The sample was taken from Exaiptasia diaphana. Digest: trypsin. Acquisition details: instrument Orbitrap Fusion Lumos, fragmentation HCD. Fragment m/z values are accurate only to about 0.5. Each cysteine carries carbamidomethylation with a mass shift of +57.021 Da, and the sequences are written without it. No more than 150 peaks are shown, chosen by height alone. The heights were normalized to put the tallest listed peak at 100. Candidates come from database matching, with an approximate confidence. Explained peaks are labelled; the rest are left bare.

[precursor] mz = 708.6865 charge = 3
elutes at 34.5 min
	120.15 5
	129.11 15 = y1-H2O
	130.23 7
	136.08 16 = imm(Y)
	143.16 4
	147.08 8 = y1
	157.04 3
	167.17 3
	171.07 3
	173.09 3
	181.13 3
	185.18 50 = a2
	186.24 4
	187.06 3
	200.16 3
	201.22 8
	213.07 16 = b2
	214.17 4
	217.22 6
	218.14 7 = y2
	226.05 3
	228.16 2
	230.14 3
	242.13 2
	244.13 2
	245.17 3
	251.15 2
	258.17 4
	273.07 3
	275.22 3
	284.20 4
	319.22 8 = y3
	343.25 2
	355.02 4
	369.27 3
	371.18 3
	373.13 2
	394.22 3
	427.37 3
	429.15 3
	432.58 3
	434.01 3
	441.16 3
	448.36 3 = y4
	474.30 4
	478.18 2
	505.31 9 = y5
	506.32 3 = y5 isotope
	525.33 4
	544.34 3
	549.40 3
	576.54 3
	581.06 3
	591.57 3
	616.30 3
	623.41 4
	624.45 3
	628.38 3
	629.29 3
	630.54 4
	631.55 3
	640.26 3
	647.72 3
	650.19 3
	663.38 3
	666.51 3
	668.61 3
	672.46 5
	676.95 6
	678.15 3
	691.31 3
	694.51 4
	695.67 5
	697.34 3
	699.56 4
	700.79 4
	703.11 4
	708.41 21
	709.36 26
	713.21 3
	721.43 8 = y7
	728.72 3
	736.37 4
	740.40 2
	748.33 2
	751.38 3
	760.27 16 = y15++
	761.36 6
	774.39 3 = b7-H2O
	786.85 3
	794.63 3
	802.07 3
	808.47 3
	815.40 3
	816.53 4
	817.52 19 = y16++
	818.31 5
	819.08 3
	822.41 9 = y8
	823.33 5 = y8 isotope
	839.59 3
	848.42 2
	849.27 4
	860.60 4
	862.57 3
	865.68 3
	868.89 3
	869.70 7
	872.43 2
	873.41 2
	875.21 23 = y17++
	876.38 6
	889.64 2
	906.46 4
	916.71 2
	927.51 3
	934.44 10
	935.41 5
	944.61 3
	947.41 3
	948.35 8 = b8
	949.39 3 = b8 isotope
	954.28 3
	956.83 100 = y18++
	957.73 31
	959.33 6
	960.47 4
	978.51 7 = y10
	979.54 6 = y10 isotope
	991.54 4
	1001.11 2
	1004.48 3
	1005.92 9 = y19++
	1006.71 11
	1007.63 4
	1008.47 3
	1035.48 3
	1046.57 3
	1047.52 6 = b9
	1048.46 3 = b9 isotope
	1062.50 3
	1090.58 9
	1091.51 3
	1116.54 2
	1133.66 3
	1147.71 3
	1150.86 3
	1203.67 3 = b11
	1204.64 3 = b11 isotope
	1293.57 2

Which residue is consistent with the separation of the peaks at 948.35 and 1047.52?
Difference 99.17, in line with valine (V) (residue mass 99.07).

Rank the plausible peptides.
- IVYDDEGRVVGVTSEGETAK (prob. 99%)

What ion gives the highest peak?
That's y18++ at m/z 956.83, in other words the last 18 residues (YDDEGRVVGVTSEGETAK), charge 2+.

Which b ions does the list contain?
b2, b8, b9 and b11.

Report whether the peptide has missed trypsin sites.
The missed-cleavage count is 1, with no cut after R8.